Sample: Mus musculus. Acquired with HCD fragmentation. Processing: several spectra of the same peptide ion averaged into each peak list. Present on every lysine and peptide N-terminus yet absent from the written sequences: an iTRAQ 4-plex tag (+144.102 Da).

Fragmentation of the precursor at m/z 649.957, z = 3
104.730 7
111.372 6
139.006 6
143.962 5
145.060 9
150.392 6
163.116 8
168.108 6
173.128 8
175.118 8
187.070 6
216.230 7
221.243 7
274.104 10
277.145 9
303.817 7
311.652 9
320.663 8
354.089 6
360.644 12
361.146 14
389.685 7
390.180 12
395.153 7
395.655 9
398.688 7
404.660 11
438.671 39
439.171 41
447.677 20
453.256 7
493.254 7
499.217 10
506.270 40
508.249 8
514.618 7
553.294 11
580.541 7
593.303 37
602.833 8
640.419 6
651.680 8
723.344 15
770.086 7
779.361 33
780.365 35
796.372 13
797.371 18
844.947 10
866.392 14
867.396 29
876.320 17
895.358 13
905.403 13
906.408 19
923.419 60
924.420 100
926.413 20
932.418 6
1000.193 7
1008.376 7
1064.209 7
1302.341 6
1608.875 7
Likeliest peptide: T(+79.97)HSTSSSIGSGESPFSR (0.45); THS(+79.97)TSSSIGSGESPFSR (0.40); THST(+79.97)SSSIGSGESPFSR (0.10)
Organism: Mus musculus
Explained peaks (first sequence): 175.118 (y1); 274.104 (internal-SGE); 277.145 (b4-H3PO4++); 320.663 (b5-H3PO4++); 360.644 (b5-H2O++); 447.677 (b7-H2O++); 506.270 (y4); 593.303 (y5); 779.361 (y7); 866.392 (y8); 905.403 (y9-H2O); 923.419 (y9)